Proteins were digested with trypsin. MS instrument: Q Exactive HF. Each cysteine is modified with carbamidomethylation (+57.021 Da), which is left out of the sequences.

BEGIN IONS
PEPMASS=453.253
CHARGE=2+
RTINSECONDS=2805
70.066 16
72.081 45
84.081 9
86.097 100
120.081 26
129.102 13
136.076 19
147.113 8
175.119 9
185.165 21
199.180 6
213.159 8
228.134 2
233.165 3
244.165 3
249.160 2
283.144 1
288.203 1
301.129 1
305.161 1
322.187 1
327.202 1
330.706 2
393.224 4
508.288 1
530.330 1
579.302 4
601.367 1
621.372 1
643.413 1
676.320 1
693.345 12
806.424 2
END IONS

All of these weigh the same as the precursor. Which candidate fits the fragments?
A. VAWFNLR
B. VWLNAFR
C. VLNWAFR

C fits best. The counts of b and y ions that match are 3 for A, 4 for B and 8 for C.

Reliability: 99%
Fragment assignments: 72.08 = imm(V), 86.10 = imm(L/I), 120.08 = imm(F), 175.12 = y(1), 185.17 = a(2), 213.16 = b(2), 228.13 = internal LN, 301.13 = internal NW, 305.16 = y(2)-NH3, 322.19 = y(2), 327.20 = b(3), 393.22 = y(3), 579.30 = y(4), 676.32 = y(5)-NH3, 693.35 = y(5), 806.42 = y(6)